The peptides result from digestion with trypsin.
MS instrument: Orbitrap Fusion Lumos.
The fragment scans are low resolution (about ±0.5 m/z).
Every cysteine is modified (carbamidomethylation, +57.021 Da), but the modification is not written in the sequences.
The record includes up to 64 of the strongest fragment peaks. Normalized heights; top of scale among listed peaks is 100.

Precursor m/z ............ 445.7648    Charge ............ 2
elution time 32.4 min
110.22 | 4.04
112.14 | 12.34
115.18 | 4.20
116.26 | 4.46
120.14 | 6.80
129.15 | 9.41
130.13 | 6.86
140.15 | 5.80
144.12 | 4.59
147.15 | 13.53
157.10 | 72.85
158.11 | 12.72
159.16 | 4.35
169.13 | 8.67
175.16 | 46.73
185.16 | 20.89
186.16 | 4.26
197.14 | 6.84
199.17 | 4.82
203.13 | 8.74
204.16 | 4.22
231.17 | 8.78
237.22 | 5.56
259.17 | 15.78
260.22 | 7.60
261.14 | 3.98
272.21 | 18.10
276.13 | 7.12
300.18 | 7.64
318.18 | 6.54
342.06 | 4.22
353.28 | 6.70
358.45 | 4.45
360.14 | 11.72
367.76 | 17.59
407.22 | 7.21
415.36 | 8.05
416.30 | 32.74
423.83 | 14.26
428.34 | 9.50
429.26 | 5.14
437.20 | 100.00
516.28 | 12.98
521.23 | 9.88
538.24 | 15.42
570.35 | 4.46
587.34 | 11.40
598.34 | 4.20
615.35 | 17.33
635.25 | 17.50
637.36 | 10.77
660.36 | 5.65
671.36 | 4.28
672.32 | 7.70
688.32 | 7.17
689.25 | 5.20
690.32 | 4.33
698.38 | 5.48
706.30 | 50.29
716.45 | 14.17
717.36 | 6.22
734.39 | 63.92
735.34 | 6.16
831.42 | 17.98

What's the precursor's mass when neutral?
In daltons, 889.515, from (m/z − 1.00728) × 2.

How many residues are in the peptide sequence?
7 residues long.

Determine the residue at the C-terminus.
R (arginine).

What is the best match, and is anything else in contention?
RPVYVTR - 99%

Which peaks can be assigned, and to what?
| m/z | ion |
|---|---|
| 175.16 | y(1) +R |
| 276.13 | y(2) +T |
| 538.24 | y(4) +YV |
| 637.36 | y(5) +V |
| 734.39 | y(6) +P |
| 367.76 | y(6)(2+) |
| 353.28 | b(3) +RPV |
| 516.28 | b(4) +Y |
| 615.35 | b(5) +V |
| 716.45 | b(6) +T |
| 157.10 | y(1)-18 |
| 259.17 | y(2)-17 |
| 521.23 | y(4)-17 |
| 237.22 | b(2)-17 |
| 598.34 | b(5)-17 |
| 698.38 | b(6)-18 |
| 129.15 | a(1) |
| 587.34 | a(5) |
| 437.20 | prec-18(2+) |
| 735.34 | y(6) iso1 |

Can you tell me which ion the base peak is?
The ion prec-18(2+) gives the peak at m/z 437.20; it corresponds to the whole peptide after loss of water.